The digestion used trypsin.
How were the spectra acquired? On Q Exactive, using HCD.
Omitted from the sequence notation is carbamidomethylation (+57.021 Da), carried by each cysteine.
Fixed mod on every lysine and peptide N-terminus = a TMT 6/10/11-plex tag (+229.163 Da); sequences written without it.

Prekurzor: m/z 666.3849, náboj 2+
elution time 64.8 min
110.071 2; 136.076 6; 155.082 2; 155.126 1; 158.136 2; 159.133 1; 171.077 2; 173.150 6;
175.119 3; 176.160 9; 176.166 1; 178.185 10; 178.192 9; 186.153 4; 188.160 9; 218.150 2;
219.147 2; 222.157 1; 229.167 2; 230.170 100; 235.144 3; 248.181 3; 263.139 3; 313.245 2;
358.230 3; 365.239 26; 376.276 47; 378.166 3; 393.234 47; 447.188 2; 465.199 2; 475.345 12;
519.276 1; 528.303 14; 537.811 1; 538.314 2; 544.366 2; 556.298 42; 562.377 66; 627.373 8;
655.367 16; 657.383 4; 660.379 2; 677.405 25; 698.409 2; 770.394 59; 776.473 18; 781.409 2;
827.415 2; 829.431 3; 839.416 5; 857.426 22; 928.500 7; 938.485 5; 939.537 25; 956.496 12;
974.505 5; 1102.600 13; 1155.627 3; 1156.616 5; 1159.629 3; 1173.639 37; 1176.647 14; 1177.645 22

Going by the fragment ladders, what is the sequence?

A neutral mass of 1330.755 Da follows from the precursor at m/z 666.3849 with charge 2+.

For the y series, read from the C-terminus and start from water plus a proton (19.018):
y1 376.276: +357.258 = K(+229.16)
y2 475.345: +99.069 = V
y3 562.377: +87.032 = S
y4 677.405: +115.028 = D
y5 776.473: +99.068 = V
y6 939.537: +163.064 = Y
From the last y ion to the intact peptide (MH+): 392.23 = Y with the terminal +229.16

b ions, from the N-terminus, starting at a proton (1.007):
b1 393.234: +392.227 = Y with the terminal +229.16
b2 556.298: +163.064 = Y
b3 655.367: +99.069 = V
b4 770.394: +115.027 = D
b5 857.426: +87.032 = S
b6 956.496: +99.070 = V
Taking water and the last b ion from MH+ leaves 357.26 = K(+229.16)

So the match is YYVDSVK, and its mass works out to 1330.754 Da.

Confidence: 99%
Assignments:
imm. Y: 136.076
cleaved tag: 230.170
YV-CO internal: 235.144
YV internal: 263.139
a1: 365.239
y1: 376.276
YVD internal: 378.166
b1: 393.234
YVDS internal: 465.199
y2: 475.345
a2: 528.303
y3-H2O: 544.366
b2: 556.298
y3: 562.377
a3: 627.373
b3: 655.367
precursor-H2O²⁺: 657.383
y4-NH3: 660.379
y4: 677.405
b4: 770.394
y5: 776.473
a5: 829.431
b5-H2O: 839.416
b5: 857.426
a6: 928.500
b6-H2O: 938.485
y6: 939.537
b6: 956.496